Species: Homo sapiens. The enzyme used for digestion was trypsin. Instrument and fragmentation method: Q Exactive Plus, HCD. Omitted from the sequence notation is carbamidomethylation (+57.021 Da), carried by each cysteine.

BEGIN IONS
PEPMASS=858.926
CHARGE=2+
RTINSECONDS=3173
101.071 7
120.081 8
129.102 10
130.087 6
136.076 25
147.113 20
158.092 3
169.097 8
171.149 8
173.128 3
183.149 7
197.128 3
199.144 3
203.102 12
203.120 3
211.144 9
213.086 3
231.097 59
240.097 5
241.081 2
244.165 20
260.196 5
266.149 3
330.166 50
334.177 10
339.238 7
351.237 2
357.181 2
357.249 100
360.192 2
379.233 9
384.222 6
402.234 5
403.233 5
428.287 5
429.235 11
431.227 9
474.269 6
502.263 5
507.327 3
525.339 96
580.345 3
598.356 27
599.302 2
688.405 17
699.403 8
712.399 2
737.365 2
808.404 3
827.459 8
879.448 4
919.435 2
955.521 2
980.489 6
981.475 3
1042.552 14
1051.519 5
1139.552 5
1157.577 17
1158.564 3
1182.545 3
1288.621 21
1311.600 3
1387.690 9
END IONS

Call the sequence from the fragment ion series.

From precursor m/z 858.926 and charge 2+, the neutral mass comes to 1715.837 Da.

The y-ion series, read from the C-terminus, with a start of 19.018 (water plus a proton):
y1 147.113: +128.095 = K
y2 244.165: +97.052 = P
y4 402.234: +158.069 = a mass that would fit A + S, or G + T
y6 598.356: +196.122 = a mass that would fit P + V
y7 699.403: +101.047 = T
y8 827.459: +128.056 = Q
y9 955.521: +128.062 = Q
y10 1042.552: +87.031 = S
y11 1157.577: +115.025 = a mass that would fit D
y12 1288.621: +131.044 = M
y13 1387.690: +99.069 = V
From the last y ion to the whole peptide (MH+): 329.15 = an open gap

From a start of one proton (1.007), the b ions read from the N-terminal end:
b2 231.097: +230.090 = a mass that would fit E + T, or M + V
b3 330.166: +99.069 = V
b4 429.235: +99.069 = V

Combined: [230.090 Da]VVM[115.025 Da]SQQT[196.122 Da][158.069 Da]PK. These steps give only the mass of each gap.

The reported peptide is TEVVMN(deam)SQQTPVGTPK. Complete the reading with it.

TE weighs 230.090, for the gap of 230.090.
N(deam) weighs 115.027, for the gap of 115.025.
PV weighs 196.121, for the gap of 196.122.
GT weighs 158.069, for the gap of 158.069.
Total: 1715.840 Da calculated, 1715.837 Da from the precursor.

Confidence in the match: 99%
Identified fragments: 101.07 imm Q, 129.10 y1-H2O, 130.09 y1-NH3, 147.11 y1, 171.15 VV-CO internal, 197.13 PV internal, 199.14 VV internal, 203.10 a2, 213.09 b2-H2O, 231.10 b2, 244.17 y2, 330.17 b3, 384.22 y4-H2O, 402.23 y4, 429.24 b4, 580.35 y6-H2O, 598.36 y6, 699.40 y7, 808.40 y15(2+), 827.46 y8, 955.52 y9, 1042.55 y10, 1157.58 y11, 1288.62 y12, 1387.69 y13